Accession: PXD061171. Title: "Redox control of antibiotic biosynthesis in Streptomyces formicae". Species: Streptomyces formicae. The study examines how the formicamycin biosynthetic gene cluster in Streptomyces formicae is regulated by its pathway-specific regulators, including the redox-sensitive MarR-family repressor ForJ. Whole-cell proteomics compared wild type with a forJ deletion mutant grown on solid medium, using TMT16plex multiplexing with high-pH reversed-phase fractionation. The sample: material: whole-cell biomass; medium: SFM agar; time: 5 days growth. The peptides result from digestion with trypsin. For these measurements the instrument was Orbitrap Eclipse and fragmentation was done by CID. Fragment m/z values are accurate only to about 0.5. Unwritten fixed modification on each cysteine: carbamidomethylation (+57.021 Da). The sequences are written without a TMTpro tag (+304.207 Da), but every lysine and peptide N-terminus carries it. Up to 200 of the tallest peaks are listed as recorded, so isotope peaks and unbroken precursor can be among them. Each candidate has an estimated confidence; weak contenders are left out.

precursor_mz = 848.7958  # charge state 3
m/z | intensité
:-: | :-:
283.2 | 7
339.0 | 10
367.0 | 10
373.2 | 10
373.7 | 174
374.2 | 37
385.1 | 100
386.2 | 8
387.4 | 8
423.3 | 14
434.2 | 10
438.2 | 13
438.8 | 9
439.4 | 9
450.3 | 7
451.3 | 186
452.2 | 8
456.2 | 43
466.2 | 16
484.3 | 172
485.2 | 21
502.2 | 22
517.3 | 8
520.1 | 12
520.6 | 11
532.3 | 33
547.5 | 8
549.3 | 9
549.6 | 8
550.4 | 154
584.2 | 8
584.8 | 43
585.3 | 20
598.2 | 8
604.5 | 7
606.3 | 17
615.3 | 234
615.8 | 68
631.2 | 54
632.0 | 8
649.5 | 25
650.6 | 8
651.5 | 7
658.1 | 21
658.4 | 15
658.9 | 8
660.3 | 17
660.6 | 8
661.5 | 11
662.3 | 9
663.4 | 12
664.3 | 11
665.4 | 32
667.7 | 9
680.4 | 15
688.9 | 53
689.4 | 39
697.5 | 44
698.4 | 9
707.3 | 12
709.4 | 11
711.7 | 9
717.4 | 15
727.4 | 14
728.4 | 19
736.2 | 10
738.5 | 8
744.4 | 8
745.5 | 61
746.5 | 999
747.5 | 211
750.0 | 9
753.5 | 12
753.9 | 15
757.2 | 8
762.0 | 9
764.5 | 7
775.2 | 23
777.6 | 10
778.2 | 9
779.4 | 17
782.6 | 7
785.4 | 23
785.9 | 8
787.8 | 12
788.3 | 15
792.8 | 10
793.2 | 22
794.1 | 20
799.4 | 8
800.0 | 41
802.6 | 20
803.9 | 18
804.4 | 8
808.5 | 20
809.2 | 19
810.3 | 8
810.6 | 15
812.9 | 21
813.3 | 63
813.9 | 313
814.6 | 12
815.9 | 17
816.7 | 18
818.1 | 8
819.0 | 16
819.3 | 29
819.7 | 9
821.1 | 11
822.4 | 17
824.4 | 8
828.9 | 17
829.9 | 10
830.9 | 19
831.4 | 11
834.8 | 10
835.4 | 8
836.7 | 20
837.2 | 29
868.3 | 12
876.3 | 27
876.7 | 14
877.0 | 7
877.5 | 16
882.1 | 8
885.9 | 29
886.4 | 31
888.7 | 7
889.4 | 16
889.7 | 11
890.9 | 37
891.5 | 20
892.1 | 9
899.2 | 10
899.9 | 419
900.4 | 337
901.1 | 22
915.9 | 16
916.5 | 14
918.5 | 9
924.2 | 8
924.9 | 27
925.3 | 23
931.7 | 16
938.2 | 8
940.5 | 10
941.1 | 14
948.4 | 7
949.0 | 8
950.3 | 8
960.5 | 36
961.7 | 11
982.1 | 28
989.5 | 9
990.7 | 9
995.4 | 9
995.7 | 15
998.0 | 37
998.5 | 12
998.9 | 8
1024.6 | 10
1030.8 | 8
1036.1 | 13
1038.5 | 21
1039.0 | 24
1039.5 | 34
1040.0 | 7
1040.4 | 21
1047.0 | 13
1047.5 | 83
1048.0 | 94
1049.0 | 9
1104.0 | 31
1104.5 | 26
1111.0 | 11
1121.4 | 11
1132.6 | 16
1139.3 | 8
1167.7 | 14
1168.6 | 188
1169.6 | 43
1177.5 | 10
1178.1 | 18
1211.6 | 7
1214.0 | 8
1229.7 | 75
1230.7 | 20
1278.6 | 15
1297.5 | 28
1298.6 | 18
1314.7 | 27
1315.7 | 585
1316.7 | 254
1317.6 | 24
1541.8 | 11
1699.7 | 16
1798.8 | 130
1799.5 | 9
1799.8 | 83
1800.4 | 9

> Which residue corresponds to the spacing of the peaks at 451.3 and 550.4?
The residue matching the gap of 99.1 is valine (V), residue mass 99.1.

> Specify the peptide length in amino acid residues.
The peptide is 17 residues long.

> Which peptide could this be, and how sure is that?
  ELLSEYEFPGDDVPVVK 99%

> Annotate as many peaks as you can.
451.3  y1
550.4  y2
746.5  y4
373.7  y4^2+
960.5  y6
1229.7  y9
615.3  y9^2+
688.9  y10^2+
1039.5  b6
1168.6  b7
1315.7  b8
1798.8  b13
900.4  b13^2+
998.0  b15^2+
1048.0  b16^2+
1038.5  b16-H2O^2+
452.2  y1 13C
961.7  y6 13C
1169.6  b7 13C
1230.7  y9 13C
1316.7  b8 13C

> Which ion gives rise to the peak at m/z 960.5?
mz=960.5; ion=y6; description=the last 6 residues (DVPVVK), charge 1+

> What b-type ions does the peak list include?
b6, b7, b8, b13, b15 and b16.